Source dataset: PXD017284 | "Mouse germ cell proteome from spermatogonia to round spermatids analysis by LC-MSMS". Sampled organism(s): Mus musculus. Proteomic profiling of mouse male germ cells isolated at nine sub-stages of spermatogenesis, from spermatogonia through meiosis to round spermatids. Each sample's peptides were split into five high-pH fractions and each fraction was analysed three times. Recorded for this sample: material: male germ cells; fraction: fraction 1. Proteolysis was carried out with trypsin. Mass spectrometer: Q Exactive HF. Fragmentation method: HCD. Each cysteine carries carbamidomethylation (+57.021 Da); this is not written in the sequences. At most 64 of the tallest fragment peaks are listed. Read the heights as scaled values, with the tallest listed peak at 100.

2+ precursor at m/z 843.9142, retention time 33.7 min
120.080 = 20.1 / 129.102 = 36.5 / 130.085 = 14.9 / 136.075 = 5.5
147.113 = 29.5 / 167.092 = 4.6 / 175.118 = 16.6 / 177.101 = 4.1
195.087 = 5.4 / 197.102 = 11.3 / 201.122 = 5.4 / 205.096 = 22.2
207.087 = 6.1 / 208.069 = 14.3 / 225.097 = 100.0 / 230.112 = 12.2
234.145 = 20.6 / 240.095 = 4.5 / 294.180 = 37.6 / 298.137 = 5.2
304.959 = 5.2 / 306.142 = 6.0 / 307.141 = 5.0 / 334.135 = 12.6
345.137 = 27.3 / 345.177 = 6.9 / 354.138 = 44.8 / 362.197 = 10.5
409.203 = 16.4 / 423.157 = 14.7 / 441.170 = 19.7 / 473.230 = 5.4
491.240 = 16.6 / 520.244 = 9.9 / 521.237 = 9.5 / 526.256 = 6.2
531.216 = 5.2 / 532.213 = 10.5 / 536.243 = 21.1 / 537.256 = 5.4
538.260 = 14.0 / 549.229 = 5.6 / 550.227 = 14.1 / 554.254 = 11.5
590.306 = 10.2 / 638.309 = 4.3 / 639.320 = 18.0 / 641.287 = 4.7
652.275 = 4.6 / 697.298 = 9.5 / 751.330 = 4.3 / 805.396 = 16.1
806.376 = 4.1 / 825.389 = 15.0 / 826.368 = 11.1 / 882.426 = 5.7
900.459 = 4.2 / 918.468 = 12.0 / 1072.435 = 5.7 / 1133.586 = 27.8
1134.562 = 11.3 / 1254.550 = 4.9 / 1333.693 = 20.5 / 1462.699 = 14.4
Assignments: [(147.113, "y1 +K"), (234.145, "y2 +S"), (362.197, "y3 +Q"), (491.240, "y4 +E"), (590.306, "y5 +V"), (805.396, "y7 +SQ"), (918.468, "y8 +L"), (1133.586, "y10 +SQ"), (1333.693, "y12 +SI"), (225.097, "b2 +SH"), (354.138, "b3 +E"), (441.170, "b4 +S"), (554.254, "b5 +I"), (641.287, "b6 +S"), (882.426, "b8 +QL"), (129.102, "y1-H2O"), (130.085, "y1-NH3"), (345.177, "y3-NH3"), (473.230, "y4-H2O"), (900.459, "y8-H2O"), (207.087, "b2-H2O"), (423.157, "b4-H2O"), (536.243, "b5-H2O"), (751.330, "b7-H2O"), (197.102, "a2"), (526.256, "a5"), (201.122, "internal SI"), (345.137, "internal EQS")]
Top candidate: SHESISQLSQVEQSK
Chance of being right: 0.99
Modifications: none
Formula: C69H115N21O28
Theoretical neutral mass: 1685.8220 Da
Mass error: -4.9 ppm
Share of listed intensity explained: 58%
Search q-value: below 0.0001
Protein match: Solute carrier family 4 (anion exchanger), member 1, adaptor protein (Slc4a1ap, E9PX68)
Neutral mass: 1685.814 Da